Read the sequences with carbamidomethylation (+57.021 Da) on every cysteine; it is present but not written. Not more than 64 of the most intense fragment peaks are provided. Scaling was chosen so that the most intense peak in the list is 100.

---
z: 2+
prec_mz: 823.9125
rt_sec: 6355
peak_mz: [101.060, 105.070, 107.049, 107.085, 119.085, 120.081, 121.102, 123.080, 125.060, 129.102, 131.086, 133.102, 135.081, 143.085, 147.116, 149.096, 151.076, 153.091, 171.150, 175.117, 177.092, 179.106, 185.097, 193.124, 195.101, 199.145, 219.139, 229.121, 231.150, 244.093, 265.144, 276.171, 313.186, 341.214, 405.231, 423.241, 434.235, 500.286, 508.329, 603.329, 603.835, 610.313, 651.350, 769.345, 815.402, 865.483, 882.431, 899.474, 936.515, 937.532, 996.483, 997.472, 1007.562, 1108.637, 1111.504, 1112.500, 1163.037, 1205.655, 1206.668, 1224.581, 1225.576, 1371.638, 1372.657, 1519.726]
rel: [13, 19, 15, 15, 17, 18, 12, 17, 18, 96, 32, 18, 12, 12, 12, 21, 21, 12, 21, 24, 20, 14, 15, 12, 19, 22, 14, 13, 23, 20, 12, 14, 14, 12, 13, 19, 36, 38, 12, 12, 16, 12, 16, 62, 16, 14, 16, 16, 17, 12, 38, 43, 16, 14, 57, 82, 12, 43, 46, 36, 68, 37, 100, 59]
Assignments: 175.117 y1 +R, 434.235 y4 +TAS, 769.345 y7 +GYD, 882.431 y8 +L, 996.483 y9 +N, 1111.504 y10 +D, 1224.581 y11 +I, 1371.638 y12 +F, 276.171 b2 +KF, 423.241 b3 +F, 651.350 b5 +ID, 405.231 b3-H2O, 815.402 precursor-NH3 2+, 120.081 imm F
Interpretation: KFFIDNLGYDTASR
Confidence in the match: secure
Also possible: none
Chemical formula: C75H111N19O23
Theoretical neutral mass: 1645.8100 Da
Matched intensity: 25%
Backbone bonds with an ion: 8 of 13
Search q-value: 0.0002
Neutral mass: 1645.810 Da
Residues whose order the peaks leave open: K1-F2, G8-D10, T11-S13

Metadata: Derived from Saccharomyces cerevisiae. Sample conditions: material: mitochondria. Cleaved with trypsin. Spectra were acquired on Orbitrap Exploris 480.